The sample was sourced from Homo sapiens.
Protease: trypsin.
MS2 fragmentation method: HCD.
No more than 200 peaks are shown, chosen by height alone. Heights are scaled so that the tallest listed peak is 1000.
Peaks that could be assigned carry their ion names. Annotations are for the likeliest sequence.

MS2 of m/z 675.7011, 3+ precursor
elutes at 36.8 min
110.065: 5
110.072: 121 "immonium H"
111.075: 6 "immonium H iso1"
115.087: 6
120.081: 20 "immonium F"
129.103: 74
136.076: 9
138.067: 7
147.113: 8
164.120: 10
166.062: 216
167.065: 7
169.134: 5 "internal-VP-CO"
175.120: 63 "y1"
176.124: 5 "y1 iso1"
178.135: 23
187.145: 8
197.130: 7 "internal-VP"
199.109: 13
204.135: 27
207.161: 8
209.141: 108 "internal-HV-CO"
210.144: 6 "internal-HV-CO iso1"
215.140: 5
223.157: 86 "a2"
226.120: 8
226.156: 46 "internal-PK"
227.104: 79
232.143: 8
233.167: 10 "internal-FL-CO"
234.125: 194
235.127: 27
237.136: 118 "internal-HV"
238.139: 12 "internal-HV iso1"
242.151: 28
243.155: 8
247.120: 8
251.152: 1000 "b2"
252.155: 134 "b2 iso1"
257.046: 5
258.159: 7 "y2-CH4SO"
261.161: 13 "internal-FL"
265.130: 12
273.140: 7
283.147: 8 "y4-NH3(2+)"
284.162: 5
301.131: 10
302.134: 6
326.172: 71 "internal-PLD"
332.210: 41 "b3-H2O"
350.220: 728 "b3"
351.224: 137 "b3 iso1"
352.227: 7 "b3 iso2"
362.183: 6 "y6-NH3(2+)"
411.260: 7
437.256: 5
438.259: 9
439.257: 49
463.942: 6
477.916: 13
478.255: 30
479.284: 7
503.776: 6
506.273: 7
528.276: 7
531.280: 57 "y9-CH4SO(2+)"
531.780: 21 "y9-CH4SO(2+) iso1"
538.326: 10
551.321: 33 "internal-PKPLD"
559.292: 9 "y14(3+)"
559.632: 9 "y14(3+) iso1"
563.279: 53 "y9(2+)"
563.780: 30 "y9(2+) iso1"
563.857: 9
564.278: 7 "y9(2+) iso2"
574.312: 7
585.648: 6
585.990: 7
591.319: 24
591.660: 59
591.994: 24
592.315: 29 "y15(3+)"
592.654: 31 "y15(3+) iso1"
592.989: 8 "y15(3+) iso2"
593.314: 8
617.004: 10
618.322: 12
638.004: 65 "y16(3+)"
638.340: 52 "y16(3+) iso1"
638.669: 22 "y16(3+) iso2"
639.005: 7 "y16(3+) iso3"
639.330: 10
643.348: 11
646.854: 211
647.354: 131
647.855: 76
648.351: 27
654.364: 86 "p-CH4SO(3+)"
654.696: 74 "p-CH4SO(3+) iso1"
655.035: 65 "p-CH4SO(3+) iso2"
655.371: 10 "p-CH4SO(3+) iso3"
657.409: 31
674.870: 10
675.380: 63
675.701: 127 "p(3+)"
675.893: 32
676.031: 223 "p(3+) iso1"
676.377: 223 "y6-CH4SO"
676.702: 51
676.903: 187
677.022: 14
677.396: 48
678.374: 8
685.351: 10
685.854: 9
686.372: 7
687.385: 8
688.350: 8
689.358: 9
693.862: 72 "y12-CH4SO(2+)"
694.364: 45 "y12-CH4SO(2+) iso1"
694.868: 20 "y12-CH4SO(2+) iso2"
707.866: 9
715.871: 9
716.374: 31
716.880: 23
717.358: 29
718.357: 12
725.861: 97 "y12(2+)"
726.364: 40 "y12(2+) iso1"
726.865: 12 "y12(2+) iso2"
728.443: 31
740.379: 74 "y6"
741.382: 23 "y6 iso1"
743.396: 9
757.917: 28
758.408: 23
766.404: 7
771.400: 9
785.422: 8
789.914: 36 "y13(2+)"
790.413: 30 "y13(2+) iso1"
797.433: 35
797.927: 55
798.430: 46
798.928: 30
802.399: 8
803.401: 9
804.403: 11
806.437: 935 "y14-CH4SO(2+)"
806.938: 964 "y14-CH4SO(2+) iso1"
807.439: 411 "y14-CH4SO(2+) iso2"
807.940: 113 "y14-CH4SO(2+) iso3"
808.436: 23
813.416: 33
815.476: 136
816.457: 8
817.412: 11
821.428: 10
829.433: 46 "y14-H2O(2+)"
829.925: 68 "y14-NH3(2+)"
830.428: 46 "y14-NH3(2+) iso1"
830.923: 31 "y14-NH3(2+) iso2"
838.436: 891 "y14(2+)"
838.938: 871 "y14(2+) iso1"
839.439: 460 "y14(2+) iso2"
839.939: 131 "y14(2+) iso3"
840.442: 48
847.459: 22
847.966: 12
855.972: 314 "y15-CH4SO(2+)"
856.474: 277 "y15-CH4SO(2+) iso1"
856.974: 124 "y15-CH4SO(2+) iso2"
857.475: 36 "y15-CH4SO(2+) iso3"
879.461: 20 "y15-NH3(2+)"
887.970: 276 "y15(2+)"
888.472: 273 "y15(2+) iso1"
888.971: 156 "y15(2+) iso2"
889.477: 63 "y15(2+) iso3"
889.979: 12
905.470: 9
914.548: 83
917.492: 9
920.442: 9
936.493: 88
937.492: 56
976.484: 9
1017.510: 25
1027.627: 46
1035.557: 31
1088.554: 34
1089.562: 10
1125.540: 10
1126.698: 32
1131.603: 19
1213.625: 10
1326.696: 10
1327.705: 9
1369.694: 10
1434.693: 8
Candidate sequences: {"IHVPKPLDRNDGTFLM[Oxidation]R": 0.90}
Formula: C89H145N27O25S
Precursor mass error: +9.3 ppm
Protein: Protein O-glucosyltransferase 3 (POGLUT3, Q7Z4H8)
Location: 87-103
Organism: Homo sapiens
Observed mass: 2024.081 Da
Order taken from the database: P6-D8, R9-D11, G12-M16